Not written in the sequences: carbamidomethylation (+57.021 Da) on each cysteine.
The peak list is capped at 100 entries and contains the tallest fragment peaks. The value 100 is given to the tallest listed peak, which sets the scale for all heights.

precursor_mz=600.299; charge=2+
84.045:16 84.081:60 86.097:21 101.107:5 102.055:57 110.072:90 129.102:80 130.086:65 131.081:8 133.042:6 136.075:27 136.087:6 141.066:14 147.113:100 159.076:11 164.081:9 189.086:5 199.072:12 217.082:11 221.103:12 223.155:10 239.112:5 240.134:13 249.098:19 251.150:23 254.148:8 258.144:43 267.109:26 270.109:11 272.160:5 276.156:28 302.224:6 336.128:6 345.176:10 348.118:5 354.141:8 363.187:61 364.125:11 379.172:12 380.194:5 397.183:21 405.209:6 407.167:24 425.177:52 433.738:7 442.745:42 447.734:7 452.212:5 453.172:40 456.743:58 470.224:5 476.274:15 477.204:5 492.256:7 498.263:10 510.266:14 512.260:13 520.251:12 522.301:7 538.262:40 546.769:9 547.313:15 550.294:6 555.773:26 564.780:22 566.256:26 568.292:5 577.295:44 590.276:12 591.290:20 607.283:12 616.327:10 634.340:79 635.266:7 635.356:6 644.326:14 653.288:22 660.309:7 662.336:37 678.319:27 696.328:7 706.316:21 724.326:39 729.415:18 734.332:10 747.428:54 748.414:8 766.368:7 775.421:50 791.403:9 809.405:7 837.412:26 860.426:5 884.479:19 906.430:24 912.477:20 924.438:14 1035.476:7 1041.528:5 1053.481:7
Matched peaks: y1 +K (147.11) | y2 +E (276.16) | y3 +S (363.19) | y4 +L (476.27) | y5 +A (547.31) | y6 +S[+27.9949] (662.34) | y7 +L (775.42) | y8 +H (912.48) | y8^2+ (456.74) | y9 +E (1041.53) | y10^2+ +S (564.78) | b2 +AS (159.08) | b4 +EH (425.18) | b5 +L (538.26) | b6 +S[+27.9949] (653.29) | b7 +A (724.33) | b8 +L (837.41) | b9 +S (924.44) | b10 +E (1053.48) | y1-H2O (129.10) | y1-NH3 (130.09) | y2-H2O (258.14) | y3-H2O (345.18) | y6-H2O (644.33) | y8-H2O^2+ (447.73) | y9-H2O^2+ (512.26) | y10-H2O^2+ (555.77) | b2-H2O (141.07) | b3-H2O (270.11) | b4-H2O (407.17) | b5-H2O (520.25) | b7-H2O (706.32) | b9-H2O (906.43) | b10-H2O (1035.48) | a2 (131.08) | a4 (397.18) | a5 (510.27) | a7 (696.33) | precursor-H2O^2+ (591.29) | internal-SE-CO (189.09) | internal-SE-H2O (199.07) | internal-SE (217.08) | internal-HL-CO (223.16) | internal-EH-CO (239.11) | internal-EH-H2O (249.10) | internal-HL (251.15) | internal-ALS-H2O (254.15) | internal-EH (267.11) | internal-ALS (272.16) | internal-SEH-H2O (336.13) | internal-SEH (354.14) | internal-EHL (380.19) | imm E-H2O (84.05) | imm K-NH3 (84.08) | imm L/I (86.10) | imm K (101.11) | imm E (102.06) | imm H (110.07)
First choice: ASEHLS[+27.9949]ALSEK (confidence 0.90)
Modifications: formylation on S6 | Calculated monoisotopic mass: 1198.5830 Da | Bond coverage: 10 of 10 | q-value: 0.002 | Source protein: Apolipoprotein A-I (APOA1, A0A452S0P0) | Residues: 219-229 | Precursor neutral mass: 1198.583 Da | Order taken from the database: none

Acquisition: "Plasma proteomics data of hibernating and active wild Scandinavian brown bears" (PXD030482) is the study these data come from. Species: Ursus arctos arctos. The sample: material: blood plasma (EDTA); extract: 50K MWCO filter permeate. The sample was digested using trypsin. The peptide ions were fragmented by HCD; the mass spectrometer was Q Exactive HF.